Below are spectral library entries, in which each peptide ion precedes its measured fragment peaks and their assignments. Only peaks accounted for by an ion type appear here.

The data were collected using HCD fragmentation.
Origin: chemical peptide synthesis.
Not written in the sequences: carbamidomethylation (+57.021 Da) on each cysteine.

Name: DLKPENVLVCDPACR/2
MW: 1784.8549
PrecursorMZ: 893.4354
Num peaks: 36
133.0431 22 C(cam) immonium
141.1024 15 int PA-CO
158.0925 14 y1-NH3
169.0973 19 int PA
175.1190 103 y1
186.1240 24 int NV-CO
199.1079 40 int PE-CO
201.1233 102 a2
214.1184 13 int NV
227.1023 87 int PE
232.0750 12 int AC
242.1867 14 int LK
244.0932 15 int EN
276.0649 14 int CD
318.1232 65 y2-NH3
327.2030 17 int NVL
329.1274 31 int PAC
335.1490 15 y2
339.2021 10 b3-H2O
341.1459 177 int PEN
389.1619 23 y3-NH3
406.1877 11 y3
440.2139 101 int PENV
486.2137 121 y4-NH3
503.2399 999 y4
553.2971 46 int PENVL
600.2520 11 y5-H2O
601.2406 20 y5-NH3
618.2632 15 y5
778.2941 37 y6
877.3665 59 y7
990.4525 86 y8
1089.5116 16 y9
1203.5597 38 y10
1332.5928 10 y11
1429.6587 100 y12
Chance of being right: 99%